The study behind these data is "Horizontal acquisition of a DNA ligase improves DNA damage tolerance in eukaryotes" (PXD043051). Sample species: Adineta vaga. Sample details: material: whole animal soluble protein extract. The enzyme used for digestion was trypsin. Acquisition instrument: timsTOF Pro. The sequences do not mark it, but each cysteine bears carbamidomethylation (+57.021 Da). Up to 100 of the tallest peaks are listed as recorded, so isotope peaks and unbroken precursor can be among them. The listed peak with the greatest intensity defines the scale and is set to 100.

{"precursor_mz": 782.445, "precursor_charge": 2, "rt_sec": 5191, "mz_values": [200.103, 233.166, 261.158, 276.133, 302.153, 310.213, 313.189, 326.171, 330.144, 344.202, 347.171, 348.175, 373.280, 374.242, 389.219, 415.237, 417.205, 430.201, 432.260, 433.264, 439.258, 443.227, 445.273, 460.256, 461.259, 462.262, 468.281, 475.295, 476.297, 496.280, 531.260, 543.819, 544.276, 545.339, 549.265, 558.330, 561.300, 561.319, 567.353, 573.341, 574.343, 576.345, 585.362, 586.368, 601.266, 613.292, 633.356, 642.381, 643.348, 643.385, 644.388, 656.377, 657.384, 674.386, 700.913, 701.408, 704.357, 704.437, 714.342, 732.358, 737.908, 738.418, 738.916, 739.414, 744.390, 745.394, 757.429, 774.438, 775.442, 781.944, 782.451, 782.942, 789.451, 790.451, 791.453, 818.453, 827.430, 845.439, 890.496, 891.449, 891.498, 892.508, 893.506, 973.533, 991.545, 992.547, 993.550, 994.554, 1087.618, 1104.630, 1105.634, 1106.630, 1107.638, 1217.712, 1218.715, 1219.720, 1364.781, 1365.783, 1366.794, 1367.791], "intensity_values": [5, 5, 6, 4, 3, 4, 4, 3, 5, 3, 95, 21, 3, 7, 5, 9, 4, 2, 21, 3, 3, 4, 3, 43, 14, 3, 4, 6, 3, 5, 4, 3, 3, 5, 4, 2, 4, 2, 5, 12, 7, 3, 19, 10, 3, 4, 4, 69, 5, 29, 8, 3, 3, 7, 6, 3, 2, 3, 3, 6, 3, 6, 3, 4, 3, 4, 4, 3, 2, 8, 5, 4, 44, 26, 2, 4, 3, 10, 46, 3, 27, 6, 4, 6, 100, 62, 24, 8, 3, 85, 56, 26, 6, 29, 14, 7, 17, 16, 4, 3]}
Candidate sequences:
#1 AQFIITTFGPDLLK	high, 99%
Monoisotopic mass: 1562.8708 Da; Share of listed intensity explained: 87%; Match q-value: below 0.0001; Order not fixed by the main ion series: A1-Q2, P10-D11, L12-K14
Fragment ions:
991.545 → y9
347.171 → b3
1104.630 → y10
642.381 → y6
992.547 → y9 isotope
1105.634 → y10 isotope
890.496 → y8
789.451 → y7
460.256 → b4
1217.712 → y11
643.385 → y6 isotope
891.498 → y8 isotope
790.451 → y7 isotope
1106.630 → y10 2nd isotope
993.550 → y9 2nd isotope
432.260 → a4
348.175 → b3 isotope
585.362 → y5
1364.781 → y12
1365.783 → y12 isotope
461.259 → b4 isotope
1218.715 → y11 isotope
573.341 → b5
586.368 → y5 isotope
994.554 → y9 3rd isotope
644.388 → y6 2nd isotope
574.343 → b5 isotope
374.242 → internal-FII
674.386 → b6
1219.720 → y11 2nd isotope
475.295 → internal-FIIT
973.533 → y9-H2O
261.158 → internal-FI
738.418 → y13-NH3²⁺
892.508 → y8 2nd isotope
1107.638 → y10 3rd isotope
233.166 → internal-FI-CO
496.280 → y9²⁺
567.353 → y5-H2O
389.219 → internal-QFI
330.144 → b3-NH3
200.103 → b2
757.429 → b7-H2O
1366.794 → y12 2nd isotope
276.133 → internal-QF
443.227 → b4-NH3
893.506 → y8 3rd isotope
739.414 → y13-NH3²⁺ 2nd isotope
1367.791 → y12 3rd isotope
738.916 → y13-NH3²⁺ isotope
656.377 → b6-H2O
326.171 → internal-PDL
439.258 → internal-PDLL
462.262 → b4 2nd isotope
543.819 → y10-H2O²⁺
657.384 → b6-H2O isotope
373.280 → y3
433.264 → a4 isotope
476.297 → internal-FIIT isotope
791.453 → y7 2nd isotope